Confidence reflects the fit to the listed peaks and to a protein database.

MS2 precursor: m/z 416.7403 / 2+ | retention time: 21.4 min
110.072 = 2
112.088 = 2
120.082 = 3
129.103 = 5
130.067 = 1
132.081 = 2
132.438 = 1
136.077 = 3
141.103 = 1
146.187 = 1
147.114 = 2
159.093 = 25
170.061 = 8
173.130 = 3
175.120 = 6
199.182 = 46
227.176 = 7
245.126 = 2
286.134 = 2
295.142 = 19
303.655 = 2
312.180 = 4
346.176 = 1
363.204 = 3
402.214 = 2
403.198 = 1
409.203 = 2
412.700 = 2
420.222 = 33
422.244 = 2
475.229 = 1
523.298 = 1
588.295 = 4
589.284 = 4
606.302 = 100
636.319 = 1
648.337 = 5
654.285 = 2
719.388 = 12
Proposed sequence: LLWGTSR [99%]
Calculated monoisotopic mass: 831.4603 Da; Mass error: +6.9 ppm; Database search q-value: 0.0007; Protein match: PD-(D/E)XK nuclease family transposase (DEACI_2070, A0A8S0W5I3); Location: 88-94; Order not shown by the fragments: T5-S6
Peak assignments:
| m/z | ion |
|---|---|
| 112.088 | imm(R-NH3) |
| 159.093 | imm(W) |
| 175.120 | y1 |
| 199.182 | a2 |
| 227.176 | b2 |
| 245.126 | y2-NH3 |
| 295.142 | y5-NH3 2+ |
| 303.655 | y5 2+ |
| 346.176 | y3-NH3 |
| 363.204 | y3 |
| 402.214 | y4-H2O |
| 403.198 | y4-NH3 |
| 420.222 | y4 |
| 588.295 | y5-H2O |
| 606.302 | y5 |
| 719.388 | y6 |

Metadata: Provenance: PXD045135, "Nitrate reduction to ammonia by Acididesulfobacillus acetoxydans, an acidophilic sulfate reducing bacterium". The biological source of the sample is Acididesulfobacillus acetoxydans. Protease used: trypsin. Instrument: Orbitrap Exploris 480 (fragmentation by HCD).